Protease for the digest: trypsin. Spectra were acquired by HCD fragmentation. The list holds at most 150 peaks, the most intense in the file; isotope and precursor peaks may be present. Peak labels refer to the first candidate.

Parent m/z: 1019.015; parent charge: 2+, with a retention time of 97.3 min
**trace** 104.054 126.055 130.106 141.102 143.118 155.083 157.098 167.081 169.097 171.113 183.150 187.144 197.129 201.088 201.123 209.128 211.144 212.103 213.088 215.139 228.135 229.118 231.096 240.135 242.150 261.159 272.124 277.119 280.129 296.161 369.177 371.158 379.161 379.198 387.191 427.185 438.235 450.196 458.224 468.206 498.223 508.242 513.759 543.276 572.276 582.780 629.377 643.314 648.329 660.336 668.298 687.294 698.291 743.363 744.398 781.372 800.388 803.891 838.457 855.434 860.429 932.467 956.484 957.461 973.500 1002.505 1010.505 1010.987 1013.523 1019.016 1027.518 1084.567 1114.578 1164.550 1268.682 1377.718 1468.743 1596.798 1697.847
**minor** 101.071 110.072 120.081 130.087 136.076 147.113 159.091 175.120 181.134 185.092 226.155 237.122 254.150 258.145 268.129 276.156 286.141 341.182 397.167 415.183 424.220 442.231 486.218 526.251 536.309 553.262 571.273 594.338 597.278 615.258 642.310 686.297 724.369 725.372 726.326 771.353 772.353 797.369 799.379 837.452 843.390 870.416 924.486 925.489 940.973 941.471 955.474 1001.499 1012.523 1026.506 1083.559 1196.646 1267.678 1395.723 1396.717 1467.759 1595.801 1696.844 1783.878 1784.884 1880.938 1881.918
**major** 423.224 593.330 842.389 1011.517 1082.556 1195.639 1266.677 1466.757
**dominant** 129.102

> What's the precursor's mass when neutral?
2036.015 Da, obtained as 2 × (m/z − 1.00728).

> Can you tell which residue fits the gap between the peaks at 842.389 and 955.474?
Subtraction gives 113.085, which matches the residue mass of leucine or isoleucine (L/I) (113.084).

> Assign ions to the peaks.
104.05 M immonium; 120.08 F immonium; 129.10 a1; 130.09 y1-17; 130.11 a1 isotope; 143.12 internal GL-28; 147.11 y1; 157.10 b1; 167.08 internal PS-18; 171.11 internal GL; 185.09 internal PS; 201.09 internal EA; 201.12 internal SL; 213.09 internal TE-18; 226.16 a2; 231.10 internal TE; 254.15 b2; 258.15 y2-18; 261.16 internal LF; 268.13 internal PST-18; 272.12 internal AEA; 276.16 y2; 277.12 internal FE; 286.14 internal PST; 341.18 b3; 415.18 internal PSTE; 423.22 y3; 424.22 b4-18; 442.23 b4; 486.22 internal PSTEA; 536.31 y4; 543.28 a5; 553.26 b5-18; 571.27 b5; 572.28 b5 isotope; 593.33 y5; 594.34 y5 isotope; 615.26 internal PSTEAE; 642.31 b6; 643.31 b6 isotope; 724.37 y6; 725.37 y6 isotope; 743.36 a7; 771.35 b7; 772.35 b7 isotope; 837.45 y7; 838.46 y7 isotope; 842.39 b8; 843.39 b8 isotope; 924.49 y8; 925.49 y8 isotope; 940.97 y18^2; 941.47 y18^2 isotope; 955.47 b9; 956.48 b9 isotope; 1010.51 p-17^2; 1011.52 y9; 1012.52 y9 isotope; 1013.52 y9 2nd isotope; 1019.02 p^2; 1026.51 b10; 1027.52 b10 isotope; 1082.56 y10; 1083.56 y10 isotope; 1084.57 y10 2nd isotope; 1195.64 y11; 1196.65 y11 isotope; 1266.68 y12; 1267.68 y12 isotope; 1268.68 y12 2nd isotope; 1377.72 y13-18; 1395.72 y13; 1396.72 y13 isotope; 1466.76 y14; 1467.76 y14 isotope; 1595.80 y15; 1596.80 y15 isotope; 1696.84 y16; 1697.85 y16 isotope; 1783.88 y17; 1784.88 y17 isotope; 1880.94 y18

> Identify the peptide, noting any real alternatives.
(+57.02)-VPSTEAEALASSLMGLFEK 90%

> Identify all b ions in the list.
b1, b2, b3, b4, b5, b6, b7, b8, b9 and b10.

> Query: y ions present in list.
y1, y2, y3, y4, y5, y6, y7, y8, y9, y10, y11, y12, y13, y14, y15, y16, y17 and y18.

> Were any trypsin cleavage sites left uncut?
Zero.

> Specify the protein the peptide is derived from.
Rab GDP dissociation inhibitor beta (GDI2, P50395, Homo sapiens), residues 119 to 137; the same sequence is also encoded elsewhere (other genes: 1).